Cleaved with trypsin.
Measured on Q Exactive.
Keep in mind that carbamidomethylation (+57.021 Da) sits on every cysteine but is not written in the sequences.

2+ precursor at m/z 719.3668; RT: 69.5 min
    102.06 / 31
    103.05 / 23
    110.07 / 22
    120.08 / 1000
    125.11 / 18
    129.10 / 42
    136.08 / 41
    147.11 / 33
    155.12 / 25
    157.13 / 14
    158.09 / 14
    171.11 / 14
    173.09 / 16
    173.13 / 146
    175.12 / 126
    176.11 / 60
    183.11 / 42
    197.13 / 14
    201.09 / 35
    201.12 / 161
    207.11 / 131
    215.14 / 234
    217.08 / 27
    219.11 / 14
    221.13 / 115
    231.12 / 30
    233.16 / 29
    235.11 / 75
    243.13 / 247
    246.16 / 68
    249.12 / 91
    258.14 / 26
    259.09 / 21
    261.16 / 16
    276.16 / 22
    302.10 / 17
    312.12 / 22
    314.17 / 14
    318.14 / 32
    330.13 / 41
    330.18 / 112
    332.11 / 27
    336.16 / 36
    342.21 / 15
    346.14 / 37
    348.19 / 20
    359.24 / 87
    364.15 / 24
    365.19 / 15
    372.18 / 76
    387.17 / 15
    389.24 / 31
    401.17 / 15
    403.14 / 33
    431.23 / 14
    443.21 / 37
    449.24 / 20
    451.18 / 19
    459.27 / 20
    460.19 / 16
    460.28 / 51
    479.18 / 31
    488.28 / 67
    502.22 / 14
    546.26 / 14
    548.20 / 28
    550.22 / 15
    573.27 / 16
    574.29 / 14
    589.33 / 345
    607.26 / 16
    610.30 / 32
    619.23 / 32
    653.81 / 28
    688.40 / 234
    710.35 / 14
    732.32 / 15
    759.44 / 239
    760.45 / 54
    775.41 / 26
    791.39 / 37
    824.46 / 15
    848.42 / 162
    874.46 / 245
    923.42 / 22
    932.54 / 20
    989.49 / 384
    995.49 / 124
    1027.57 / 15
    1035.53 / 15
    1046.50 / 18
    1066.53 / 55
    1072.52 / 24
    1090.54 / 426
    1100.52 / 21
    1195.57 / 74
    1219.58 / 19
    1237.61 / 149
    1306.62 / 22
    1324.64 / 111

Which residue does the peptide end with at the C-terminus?
Residue: arginine (R).

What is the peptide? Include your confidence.
#1 LSFTDDAVTELAR, probability 0.99

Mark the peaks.
  175.12 y1
  246.16 y2
  359.24 y3
  488.28 y4
  589.33 y5
  688.40 y6
  759.44 y7
  874.46 y8
  989.49 y9
  1090.54 y10
  1237.61 y11
  1324.64 y12
  201.12 b2
  348.19 b3
  449.24 b4
  158.09 y1-NH3
  342.21 y3-NH3
  1072.52 y10-H2O
  610.30 y11-H2O(2+)
  1306.62 y12-H2O
  653.81 y12-H2O(2+)
  183.11 b2-H2O
  330.18 b3-H2O
  431.23 b4-H2O
  546.26 b5-H2O
  732.32 b7-H2O
  173.13 a2
  710.35 prec-H2O(2+)
  171.11 internal AV
  207.11 internal SF-CO
  217.08 internal TD
  221.13 internal FT-CO
  235.11 internal SF
  249.12 internal FT
  302.10 internal DDA
  314.17 internal ELA
  318.14 internal SFT-H2O
  332.11 internal TDD
  336.16 internal SFT
  346.14 internal FTD-H2O
  364.15 internal FTD
  401.17 internal DDAV
  403.14 internal TDDA
  451.18 internal SFTD
  479.18 internal FTDD
  102.06 imm E
  120.08 imm F
Probable second peptide in the scan: LEEAFGAMEALEK (2+, m/z 719.35): y1 147.11, b2 243.13, y2 276.16, b3 372.18, y3 389.24, b4 443.21, y4 460.28, y7 791.39, y8 848.42, y9 995.49, y10 1066.53, y11 1195.57